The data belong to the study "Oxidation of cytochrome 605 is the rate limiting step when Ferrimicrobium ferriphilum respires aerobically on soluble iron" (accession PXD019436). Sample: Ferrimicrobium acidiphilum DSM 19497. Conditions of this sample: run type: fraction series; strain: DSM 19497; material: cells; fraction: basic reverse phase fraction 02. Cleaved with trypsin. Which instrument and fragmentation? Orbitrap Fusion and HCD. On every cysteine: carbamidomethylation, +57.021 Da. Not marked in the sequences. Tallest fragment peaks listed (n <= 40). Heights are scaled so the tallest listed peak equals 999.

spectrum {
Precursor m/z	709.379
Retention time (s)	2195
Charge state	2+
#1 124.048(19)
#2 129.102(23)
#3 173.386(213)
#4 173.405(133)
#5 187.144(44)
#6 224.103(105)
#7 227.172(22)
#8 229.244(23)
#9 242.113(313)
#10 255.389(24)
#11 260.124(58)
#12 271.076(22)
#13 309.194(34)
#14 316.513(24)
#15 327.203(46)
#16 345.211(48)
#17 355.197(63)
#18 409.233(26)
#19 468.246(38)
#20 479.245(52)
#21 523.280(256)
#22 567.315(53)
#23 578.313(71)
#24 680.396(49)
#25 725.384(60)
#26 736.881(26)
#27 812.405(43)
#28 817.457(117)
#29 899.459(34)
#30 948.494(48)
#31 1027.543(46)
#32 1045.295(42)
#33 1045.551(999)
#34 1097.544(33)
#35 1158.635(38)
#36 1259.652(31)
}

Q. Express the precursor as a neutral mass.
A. 1416.743 Da; that is (m/z − 1.00728) times 2.

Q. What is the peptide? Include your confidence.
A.
1. GTTIPMHLVFSSK, 0.99

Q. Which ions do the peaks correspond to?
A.
129.102	y1-H2O
242.113	b3-H2O
260.124	b3
355.197	b4-H2O
409.233	y7^2
468.246	y4
479.245	IPMH internal
523.280	y9^2
567.315	y5
578.313	PMHLV internal
680.396	y6
725.384	PMHLVF internal
817.457	y7
948.494	y8
1027.543	y9-H2O
1045.551	y9
1158.635	y10